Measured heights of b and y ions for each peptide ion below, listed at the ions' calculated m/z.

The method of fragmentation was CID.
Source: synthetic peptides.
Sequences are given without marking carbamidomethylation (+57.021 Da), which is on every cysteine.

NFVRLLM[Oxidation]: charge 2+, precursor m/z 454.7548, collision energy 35
166.0532 (13) <y1>
262.1186 (32) <b2>
279.1373 (8) <y2>
324.1991 (2) <y5(2+)>
361.1870 (15) <b3>
372.2318 (2) <b6(2+)>
392.2214 (4) <y3>
397.7333 (13) <y6(2+)>
517.2881 (4) <b4>
548.3225 (31) <y4>
630.3722 (8) <b5>
647.3909 (100) <y5>
743.4563 (25) <b6>
794.4593 (2) <y6>

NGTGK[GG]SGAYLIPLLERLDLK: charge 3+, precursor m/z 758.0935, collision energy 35
260.1969 (26) <y2>
273.1194 (3) <b3>
322.7081 (3) <y5(2+)>
330.1408 (2) <b4>
358.6697 (1) <b7(2+)>
375.2238 (2) <y3>
387.2294 (2) <y6(2+)>
394.1883 (1) <b8(2+)>
443.7715 (2) <y7(2+)>
475.7199 (5) <b9(2+)>
488.3079 (5) <y4>
500.3135 (4) <y8(2+)>
532.2620 (4) <b10(2+)>
548.8398 (51) <y9(2+)>
572.2787 (14) <b5>
588.8040 (5) <b11(2+)>
605.3819 (13) <y10(2+)>
637.3304 (4) <b12(2+)>
644.4090 (10) <y5>
659.3107 (11) <b6>
661.9240 (13) <y11(2+)>
693.8724 (9) <b13(2+)>
716.3322 (10) <b7>
743.4556 (15) <y12(2+)>
750.4145 (4) <b14(2+)>
773.4516 (10) <y6>
778.9742 (8) <y13(2+)>
787.3693 (6) <b8>
807.4849 (40) <y14(2+)>
814.9358 (7) <b15(2+)>
851.0009 (95) <y15(2+)>
886.5356 (13) <y7>
892.9863 (8) <b16(2+)>
949.5283 (6) <b17(2+)>
950.4326 (24) <b9>
972.0698 (25) <y16(2+)>
999.6197 (23) <y8>
1000.5806 (100) <y17(2+)>
1007.0418 (73) <b18(2+)>
1051.1044 (8) <y18(2+)>
1063.5167 (21) <b10>
1079.6151 (9) <y19(2+)>
1096.6725 (57) <y9>
1176.6007 (20) <b11>
1209.7566 (4) <y10>
1386.7375 (2) <b13>
1499.8217 (1) <b14>

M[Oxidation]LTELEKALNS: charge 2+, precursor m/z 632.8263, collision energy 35
220.0928 (12) <y2>
261.1267 (16) <b2>
333.1768 (3) <y3>
362.1744 (7) <b3>
387.7214 (2) <y7(2+)>
404.2140 (3) <y4>
431.2230 (2) <b7(2+)>
466.7415 (6) <b8(2+)>
491.2170 (11) <b4>
502.7666 (2) <y9(2+)>
523.2836 (22) <b9(2+)>
532.3090 (18) <y5>
559.3086 (3) <y10(2+)>
580.3050 (100) <b10(2+)>
604.3011 (38) <b5>
661.3515 (20) <y6>
733.3437 (18) <b6>
774.4356 (18) <y7>
861.4387 (8) <b7>
903.4782 (19) <y8>
932.4758 (17) <b8>
1004.5259 (30) <y9>
1045.5598 (68) <b9>
1159.6028 (1) <b10>

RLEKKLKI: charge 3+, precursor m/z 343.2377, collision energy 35
130.6021 (2) <y2(2+)>
132.1019 (7) <y1>
251.1916 (10) <y4(2+)>
260.1969 (5) <y2>
264.1686 (2) <b4(2+)>
270.1924 (9) <b2>
315.2391 (100) <y5(2+)>
328.2161 (43) <b5(2+)>
373.2809 (11) <y3>
384.7581 (6) <b6(2+)>
399.2350 (81) <b3>
448.8056 (71) <b7(2+)>
501.3759 (13) <y4>
527.3300 (17) <b4>
655.4250 (3) <b5>
768.5090 (2) <b6>

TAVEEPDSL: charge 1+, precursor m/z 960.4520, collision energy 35
334.1609 (1) <y3>
401.2031 (2) <b4>
431.2137 (100) <y4>
530.2457 (34) <b5>
560.2562 (13) <y5>
627.2985 (2) <b6>
689.2988 (14) <y6>
742.3254 (6) <b7>
788.3672 (13) <y7>
829.3574 (38) <b8>

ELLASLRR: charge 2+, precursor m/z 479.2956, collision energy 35
175.1190 (30) <y1>
243.1339 (17) <b2>
266.1717 (2) <y4(2+)>
301.6903 (9) <y5(2+)>
331.2201 (3) <y2>
356.2180 (6) <b3>
358.2323 (26) <y6(2+)>
414.7743 (100) <y7(2+)>
427.2551 (10) <b4>
444.3041 (6) <y3>
514.2871 (39) <b5>
531.3362 (13) <y4>
602.3733 (19) <y5>
715.4573 (10) <y6>
783.4723 (44) <b7>

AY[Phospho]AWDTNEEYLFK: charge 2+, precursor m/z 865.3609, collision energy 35
294.1812 (10) <y2>
315.0740 (23) <b2>
386.1112 (25) <b3>
407.2653 (8) <y3>
570.3286 (23) <y4>
572.1905 (30) <b4>
579.7693 (4) <y9(2+)>
672.8090 (7) <y10(2+)>
687.2174 (22) <b5>
699.3712 (13) <y5>
708.3275 (11) <y11(2+)>
788.2651 (11) <b6>
828.4138 (37) <y6>
829.8423 (32) <y12(2+)>
902.3080 (9) <b7>
942.4567 (22) <y7>
1031.3506 (9) <b8>
1043.5044 (41) <y8>
1158.5314 (100) <y9>
1160.3932 (11) <b9>
1323.4565 (9) <b10>
1344.6107 (27) <y10>
1415.6478 (25) <y11>
1436.5406 (14) <b11>
1583.6090 (14) <b12>

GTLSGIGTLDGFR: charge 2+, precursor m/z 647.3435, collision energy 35
322.1874 (2) <y2>
359.1925 (6) <b4>
379.2088 (10) <y3>
416.2140 (4) <b5>
468.2509 (1) <y9(2+)>
494.2358 (19) <y4>
511.7669 (51) <y10(2+)>
529.2980 (19) <b6>
568.3090 (28) <y11(2+)>
586.3195 (4) <b7>
607.3198 (14) <y5>
618.8328 (15) <y12(2+)>
687.3672 (3) <b8>
708.3675 (19) <y6>
765.3890 (100) <y7>
800.4512 (6) <b9>
878.4730 (15) <y8>
915.4782 (8) <b10>
935.4945 (25) <y9>
1022.5266 (18) <y10>
1119.5681 (4) <b12>
1135.6106 (1) <y11>

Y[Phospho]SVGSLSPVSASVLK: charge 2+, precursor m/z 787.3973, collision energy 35
260.1969 (4) <y2>
331.0690 (2) <b2>
359.2653 (2) <y3>
430.1374 (3) <b3>
444.2635 (2) <y9(2+)>
446.2973 (9) <y4>
487.1588 (6) <b4>
517.3344 (6) <y5>
572.8323 (1) <y12(2+)>
574.1909 (2) <b5>
604.3665 (19) <y6>
622.3665 (19) <y13(2+)>
665.8824 (1) <y14(2+)>
687.2750 (26) <b6>
703.4349 (3) <y7>
774.3069 (19) <b7>
800.4876 (80) <y8>
887.5197 (100) <y9>
970.4282 (8) <b9>
1000.6037 (26) <y10>
1057.4602 (2) <b10>
1087.6357 (20) <y11>
1128.4973 (5) <b11>
1144.6572 (56) <y12>
1215.5293 (2) <b12>
1243.7256 (3) <y13>
1314.5978 (4) <b13>
1427.6818 (5) <b14>